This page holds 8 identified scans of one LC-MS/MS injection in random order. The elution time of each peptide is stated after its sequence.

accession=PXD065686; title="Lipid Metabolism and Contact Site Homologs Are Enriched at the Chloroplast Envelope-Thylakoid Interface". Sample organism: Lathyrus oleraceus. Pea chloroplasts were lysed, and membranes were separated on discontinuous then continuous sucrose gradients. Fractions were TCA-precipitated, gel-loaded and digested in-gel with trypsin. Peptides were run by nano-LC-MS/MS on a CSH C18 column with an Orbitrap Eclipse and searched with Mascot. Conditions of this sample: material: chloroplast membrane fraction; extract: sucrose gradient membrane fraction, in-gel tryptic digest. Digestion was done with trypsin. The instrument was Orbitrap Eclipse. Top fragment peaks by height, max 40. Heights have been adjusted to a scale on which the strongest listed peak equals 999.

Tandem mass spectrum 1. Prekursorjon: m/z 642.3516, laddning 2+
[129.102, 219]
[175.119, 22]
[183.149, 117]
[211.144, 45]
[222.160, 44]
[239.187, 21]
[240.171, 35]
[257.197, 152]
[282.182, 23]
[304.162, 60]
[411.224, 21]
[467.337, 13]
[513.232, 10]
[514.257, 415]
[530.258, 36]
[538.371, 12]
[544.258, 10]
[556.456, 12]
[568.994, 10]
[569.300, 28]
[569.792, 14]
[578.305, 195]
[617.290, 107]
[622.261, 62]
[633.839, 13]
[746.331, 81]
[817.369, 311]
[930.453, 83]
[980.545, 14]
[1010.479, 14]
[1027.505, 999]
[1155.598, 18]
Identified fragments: {"175.12": "y1", "304.16": "y2", "530.26": "y4", "617.29": "y5", "746.33": "y6", "817.37": "y7", "930.45": "y8", "1027.51": "y9", "514.26": "y9++", "1155.60": "y10", "578.31": "y10++", "257.20": "b2", "467.34": "b4", "538.37": "b5", "980.55": "b9", "513.23": "y4-NH3", "1010.48": "y9-NH3", "569.30": "y10-H2O++", "569.79": "y10-NH3++", "239.19": "b2-H2O", "240.17": "b2-NH3", "633.84": "precursor-NH3++", "183.15": "internal-PI-CO", "211.14": "internal-PI", "282.18": "internal-PIA", "411.22": "internal-PIAE"}
Candidate: KKPIAESPEER
How sure: 99%
RT: 12.4 min

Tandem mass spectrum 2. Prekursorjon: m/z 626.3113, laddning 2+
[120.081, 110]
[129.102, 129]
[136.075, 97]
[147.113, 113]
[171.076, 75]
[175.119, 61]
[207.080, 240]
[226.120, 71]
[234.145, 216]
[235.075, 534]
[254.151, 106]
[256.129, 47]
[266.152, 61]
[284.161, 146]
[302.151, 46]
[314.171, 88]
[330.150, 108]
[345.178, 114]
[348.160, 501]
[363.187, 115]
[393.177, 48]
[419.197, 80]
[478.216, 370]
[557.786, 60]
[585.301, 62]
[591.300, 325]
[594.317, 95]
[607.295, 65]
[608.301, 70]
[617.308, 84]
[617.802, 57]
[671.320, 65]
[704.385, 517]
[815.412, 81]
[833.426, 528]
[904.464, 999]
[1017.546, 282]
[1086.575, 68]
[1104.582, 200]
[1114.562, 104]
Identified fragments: {"147.11": "y1", "234.15": "y2", "363.19": "y3", "478.22": "y4", "591.30": "y5", "704.39": "y6", "833.43": "y7", "904.46": "y8", "1017.55": "y9", "1104.58": "y10", "235.08": "b2", "348.16": "b3", "419.20": "b4", "129.10": "y1-H2O", "345.18": "y3-H2O", "815.41": "y7-H2O", "1086.58": "y10-H2O", "171.08": "b2-CH4SO", "284.16": "b3-CH4SO", "330.15": "b3-H2O", "207.08": "a2", "594.32": "precursor-CH4SO++", "617.31": "precursor-H2O++", "617.80": "precursor-NH3++", "314.17": "internal-LAE"}
Candidate: M[+15.9949]SLAELLDESK
How sure: 99%
RT: 74.3 min

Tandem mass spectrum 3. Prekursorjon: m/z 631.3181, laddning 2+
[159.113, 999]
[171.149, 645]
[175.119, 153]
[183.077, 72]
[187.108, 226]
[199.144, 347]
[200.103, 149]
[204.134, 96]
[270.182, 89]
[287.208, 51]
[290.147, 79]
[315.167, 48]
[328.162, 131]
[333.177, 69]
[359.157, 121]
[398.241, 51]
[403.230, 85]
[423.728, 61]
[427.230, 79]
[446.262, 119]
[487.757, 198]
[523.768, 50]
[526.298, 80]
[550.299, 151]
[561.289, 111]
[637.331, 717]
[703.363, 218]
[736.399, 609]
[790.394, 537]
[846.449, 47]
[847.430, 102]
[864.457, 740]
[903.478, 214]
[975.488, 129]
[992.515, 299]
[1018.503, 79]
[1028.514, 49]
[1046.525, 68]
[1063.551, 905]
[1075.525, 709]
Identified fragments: {"204.13": "y2", "333.18": "y3", "446.26": "y4", "561.29": "y5", "703.36": "y7", "790.39": "y8", "903.48": "y9", "1018.50": "y10", "1075.53": "y11", "187.11": "b2", "359.16": "b4", "315.17": "y3-H2O", "159.11": "a2"}
Candidate: SVGDLSAADLEGK
How sure: 99%
Probably co-isolated: VVAQQVSFIDR, charge 2, m/z 631.35; its peaks: y1 175.12, b2 199.14, b3 270.18, y2 290.15, b4 398.24, y3 403.23, b5 526.30, y4 550.30, y5 637.33, y6 736.40, y7 864.46, y8 992.52, y9 1063.55
RT: 54.2 min

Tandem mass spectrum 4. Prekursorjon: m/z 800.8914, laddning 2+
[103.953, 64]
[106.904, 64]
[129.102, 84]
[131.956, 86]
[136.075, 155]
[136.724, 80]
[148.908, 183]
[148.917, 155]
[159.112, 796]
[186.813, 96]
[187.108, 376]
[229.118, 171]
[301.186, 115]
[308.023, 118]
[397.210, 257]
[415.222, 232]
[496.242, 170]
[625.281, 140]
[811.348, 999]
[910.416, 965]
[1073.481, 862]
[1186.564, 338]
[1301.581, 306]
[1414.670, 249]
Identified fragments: {"496.24": "y4", "625.28": "y5", "811.35": "y7", "910.42": "y8", "1073.48": "y9", "1186.56": "y10", "1301.58": "y11", "1414.67": "y12", "187.11": "b2", "415.22": "b4", "129.10": "y1-H2O", "397.21": "b4-H2O", "159.11": "a2", "229.12": "internal-LD", "136.08": "immonium Y"}
Candidate: SVLDLYVGEESFDK
How sure: 99%
RT: 86.5 min

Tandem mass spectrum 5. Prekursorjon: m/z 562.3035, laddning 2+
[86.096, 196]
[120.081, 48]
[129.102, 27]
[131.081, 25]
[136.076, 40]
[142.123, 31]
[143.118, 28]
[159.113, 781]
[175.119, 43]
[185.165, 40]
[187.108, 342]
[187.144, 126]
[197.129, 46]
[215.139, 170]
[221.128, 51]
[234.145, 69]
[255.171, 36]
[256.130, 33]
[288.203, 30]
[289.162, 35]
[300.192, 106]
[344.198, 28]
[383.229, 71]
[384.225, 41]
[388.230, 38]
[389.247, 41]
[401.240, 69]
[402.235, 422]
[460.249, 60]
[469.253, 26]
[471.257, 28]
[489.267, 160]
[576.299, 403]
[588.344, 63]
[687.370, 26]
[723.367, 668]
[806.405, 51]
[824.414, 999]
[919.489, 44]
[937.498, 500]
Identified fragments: {"234.15": "y2", "402.24": "y4", "489.27": "y5", "576.30": "y6", "723.37": "y7", "824.41": "y8", "937.50": "y9", "469.25": "y9++", "187.11": "b2", "300.19": "b3", "401.24": "b4", "129.10": "y1-H2O", "384.23": "y4-H2O", "471.26": "y5-H2O", "806.41": "y8-H2O", "919.49": "y9-H2O", "460.25": "y9-H2O++", "383.23": "b4-H2O", "159.11": "a2", "187.14": "internal-IT-CO", "197.13": "internal-IT-H2O", "215.14": "internal-IT", "256.13": "internal-SPA", "86.10": "immonium L/I", "120.08": "immonium F"}
Candidate: SVITFSSPASK
How sure: 99%
RT: 46.9 min

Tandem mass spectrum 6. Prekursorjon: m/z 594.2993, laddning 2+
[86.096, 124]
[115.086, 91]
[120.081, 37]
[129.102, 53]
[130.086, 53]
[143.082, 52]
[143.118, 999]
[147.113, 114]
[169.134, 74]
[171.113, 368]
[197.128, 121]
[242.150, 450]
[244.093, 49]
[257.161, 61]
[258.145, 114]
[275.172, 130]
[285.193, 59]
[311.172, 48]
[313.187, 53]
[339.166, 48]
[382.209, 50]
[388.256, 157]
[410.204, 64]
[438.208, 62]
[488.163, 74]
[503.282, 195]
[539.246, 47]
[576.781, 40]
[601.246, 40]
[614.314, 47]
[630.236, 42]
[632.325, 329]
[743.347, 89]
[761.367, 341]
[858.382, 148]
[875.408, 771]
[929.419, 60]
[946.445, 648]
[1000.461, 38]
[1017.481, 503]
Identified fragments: {"147.11": "y1", "275.17": "y2", "388.26": "y3", "503.28": "y4", "632.33": "y5", "761.37": "y6", "875.41": "y7", "438.21": "y7++", "946.45": "y8", "1017.48": "y9", "171.11": "b2", "242.15": "b3", "313.19": "b4", "129.10": "y1-H2O", "130.09": "y1-NH3", "257.16": "y2-H2O", "258.15": "y2-NH3", "614.31": "y5-H2O", "858.38": "y7-NH3", "929.42": "y8-NH3", "1000.46": "y9-NH3", "410.20": "b5-NH3", "539.25": "b6-NH3", "143.12": "a2", "285.19": "a4", "115.09": "internal-AA-CO", "143.08": "internal-AA", "244.09": "internal-NE", "488.16": "internal-NEED", "86.10": "immonium L/I"}
Candidate: GLAANEEDLQK
How sure: 99%
RT: 27.0 min

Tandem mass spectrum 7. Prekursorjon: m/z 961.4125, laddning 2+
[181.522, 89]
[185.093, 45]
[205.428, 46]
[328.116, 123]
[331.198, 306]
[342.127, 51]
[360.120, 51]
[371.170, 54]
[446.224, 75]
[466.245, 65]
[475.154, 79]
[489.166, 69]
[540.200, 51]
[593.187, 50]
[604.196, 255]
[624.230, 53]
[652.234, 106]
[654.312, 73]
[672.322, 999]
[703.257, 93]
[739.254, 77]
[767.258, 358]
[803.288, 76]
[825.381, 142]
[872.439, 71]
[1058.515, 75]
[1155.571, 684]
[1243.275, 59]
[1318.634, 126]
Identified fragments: {"331.20": "y3", "446.22": "y4", "672.32": "y6", "872.44": "y8", "1058.52": "y9", "1155.57": "y10", "1318.63": "y11", "328.12": "b3", "475.15": "b4", "604.20": "b5", "767.26": "b6", "654.31": "y6-H2O", "703.26": "b6-CH4SO", "185.09": "a2", "371.17": "internal-PWS", "489.17": "internal-PDM[+15.9949]E", "652.23": "internal-PDM[+15.9949]EY"}
Candidate: DPDM[+15.9949]EYPWSIPEDPSK
How sure: 99%
RT: 80.8 min

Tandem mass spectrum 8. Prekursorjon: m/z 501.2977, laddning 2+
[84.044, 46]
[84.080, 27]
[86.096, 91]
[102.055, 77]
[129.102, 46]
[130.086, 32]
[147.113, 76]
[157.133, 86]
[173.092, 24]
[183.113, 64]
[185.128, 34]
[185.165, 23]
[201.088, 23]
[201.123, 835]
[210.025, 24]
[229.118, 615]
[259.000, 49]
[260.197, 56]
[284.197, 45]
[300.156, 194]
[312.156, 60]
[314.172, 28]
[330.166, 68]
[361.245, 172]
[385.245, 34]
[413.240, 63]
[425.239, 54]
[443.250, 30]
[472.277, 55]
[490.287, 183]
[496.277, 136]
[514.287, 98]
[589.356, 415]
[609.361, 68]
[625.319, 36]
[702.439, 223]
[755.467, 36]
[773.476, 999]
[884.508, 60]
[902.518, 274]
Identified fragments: {"147.11": "y1", "260.20": "y2", "361.25": "y3", "490.29": "y4", "589.36": "y5", "702.44": "y6", "773.48": "y7", "902.52": "y8", "229.12": "b2", "300.16": "b3", "413.24": "b4", "129.10": "y1-H2O", "130.09": "y1-NH3", "472.28": "y4-H2O", "755.47": "y7-H2O", "884.51": "y8-H2O", "443.25": "y8-NH3++", "201.12": "a2", "385.25": "a4", "157.13": "internal-AI-CO", "173.09": "internal-EA-CO", "185.13": "internal-AI", "201.09": "internal-EA", "284.20": "internal-AIV", "312.16": "internal-VET-H2O", "314.17": "internal-EAI", "330.17": "internal-VET", "84.04": "immonium E-H2O", "84.08": "immonium K-NH3", "86.10": "immonium L/I", "102.06": "immonium E"}
Candidate: VEAIVETIK
How sure: 99%
RT: 46.4 min